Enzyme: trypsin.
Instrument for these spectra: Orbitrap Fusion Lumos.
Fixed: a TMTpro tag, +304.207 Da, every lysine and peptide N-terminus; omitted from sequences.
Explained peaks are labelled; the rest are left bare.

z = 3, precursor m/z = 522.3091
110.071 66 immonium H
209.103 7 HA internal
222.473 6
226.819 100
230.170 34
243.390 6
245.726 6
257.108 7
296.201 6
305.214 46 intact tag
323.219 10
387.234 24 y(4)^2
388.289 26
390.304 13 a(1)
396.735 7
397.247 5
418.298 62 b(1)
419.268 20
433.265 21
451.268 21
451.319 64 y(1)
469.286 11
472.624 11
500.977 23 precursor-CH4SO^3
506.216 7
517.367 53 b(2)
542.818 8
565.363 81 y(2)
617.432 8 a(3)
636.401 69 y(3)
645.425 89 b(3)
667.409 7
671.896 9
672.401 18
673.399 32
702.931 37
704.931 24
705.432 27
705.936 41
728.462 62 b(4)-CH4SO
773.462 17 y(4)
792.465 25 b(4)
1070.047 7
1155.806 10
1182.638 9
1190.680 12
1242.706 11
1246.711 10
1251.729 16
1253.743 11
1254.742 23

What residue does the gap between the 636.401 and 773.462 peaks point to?
The match is histidine (H): gap 137.061, residue mass 137.059.

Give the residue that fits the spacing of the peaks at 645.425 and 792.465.
The match is methionine (M) with oxidation: gap 147.040, residue mass 147.035.

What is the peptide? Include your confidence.
IVQM(+15.99)HANK
Est. probability: 0.99
Lower-ranked matches: nothing close

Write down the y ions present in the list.
y1, y2, y3 and y4.